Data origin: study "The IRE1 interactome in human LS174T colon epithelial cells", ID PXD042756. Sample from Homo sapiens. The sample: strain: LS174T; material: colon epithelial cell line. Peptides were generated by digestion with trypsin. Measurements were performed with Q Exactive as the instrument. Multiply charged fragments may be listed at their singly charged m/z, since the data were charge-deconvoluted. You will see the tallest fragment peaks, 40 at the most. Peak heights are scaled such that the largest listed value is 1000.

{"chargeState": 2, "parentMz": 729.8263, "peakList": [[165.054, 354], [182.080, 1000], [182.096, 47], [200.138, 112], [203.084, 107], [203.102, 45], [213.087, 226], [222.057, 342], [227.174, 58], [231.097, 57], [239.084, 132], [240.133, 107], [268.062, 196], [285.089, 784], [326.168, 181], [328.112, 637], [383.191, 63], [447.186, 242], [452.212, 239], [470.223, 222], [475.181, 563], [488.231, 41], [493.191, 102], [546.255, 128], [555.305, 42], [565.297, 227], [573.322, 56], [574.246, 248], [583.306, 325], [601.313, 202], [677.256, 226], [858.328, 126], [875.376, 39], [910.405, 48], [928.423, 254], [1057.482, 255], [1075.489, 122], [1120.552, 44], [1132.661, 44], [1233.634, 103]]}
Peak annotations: 182.08 [y1] | 203.08 [internal VC] | 203.10 [a2] | 213.09 [b2-H2O] | 231.10 [b2] | 285.09 [y2] | 326.17 [b3-H2O] | 328.11 [internal PDD] | 383.19 [b4-H2O] | 470.22 [b5-H2O] | 475.18 [internal PDDF] | 488.23 [b5] | 573.32 [a6] | 574.25 [internal PDDFV] | 583.31 [b6-H2O] | 601.31 [b6] | 677.26 [internal PDDFVC] | 858.33 [y7] | 910.41 [b9-H2O] | 928.42 [b9] | 1057.48 [b10-H2O] | 1075.49 [b10]
Top hit: ETLGSLPDDFVCY [almost certain]
PTMs: none
Calculated mass: 1457.6384 Da
Cleavages seen: 7 of 12
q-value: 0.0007
Protein: Serine/threonine-protein kinase/endoribonuclease IRE1 (ERN1, O75460)
Organism: Homo sapiens
Specificity: one end was not made by the enzyme